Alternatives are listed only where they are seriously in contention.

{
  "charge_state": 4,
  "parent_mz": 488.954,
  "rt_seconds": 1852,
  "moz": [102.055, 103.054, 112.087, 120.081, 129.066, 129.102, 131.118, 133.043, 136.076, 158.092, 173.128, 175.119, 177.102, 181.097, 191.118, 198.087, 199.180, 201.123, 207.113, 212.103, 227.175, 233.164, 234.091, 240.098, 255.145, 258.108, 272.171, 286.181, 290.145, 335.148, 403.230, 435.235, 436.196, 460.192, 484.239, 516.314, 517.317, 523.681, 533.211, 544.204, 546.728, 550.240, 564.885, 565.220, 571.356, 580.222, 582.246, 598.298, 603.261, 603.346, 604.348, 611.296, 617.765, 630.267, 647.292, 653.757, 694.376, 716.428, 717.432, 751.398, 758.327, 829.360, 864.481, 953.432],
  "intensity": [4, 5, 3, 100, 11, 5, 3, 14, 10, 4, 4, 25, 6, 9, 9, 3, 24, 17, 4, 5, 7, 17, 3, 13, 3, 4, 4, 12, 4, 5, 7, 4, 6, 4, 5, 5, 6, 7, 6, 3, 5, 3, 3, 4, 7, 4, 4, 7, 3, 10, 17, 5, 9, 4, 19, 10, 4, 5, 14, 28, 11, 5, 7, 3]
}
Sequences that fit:
- FLC[+57.0215]TGGVSPYADPNTC[+57.0215]R + a calcium ion in place of two protons (+37.947 Da) (site open) 40%
Identified fragments: y1+ (175.12) | y2+ (335.15) | y3+ (436.20) | y4+ (550.24) | y5+ (647.29) | y1-NH3+ (158.09) | y4-NH3+ (533.21) | y5-NH3+ (630.27) | a2+ (233.16) | Imm-R-NH3 (112.09) | Imm-F (120.08) | Imm-C(cam) (133.04) | Imm-Y (136.08)

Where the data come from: The study covers Mycobacterium tuberculosis and Homo sapiens. Recorded for this sample: material: blood plasma; extract: FASP tryptic digest. Protein cleavage by trypsin. Acquisition details: instrument Q Exactive, fragmentation HCD.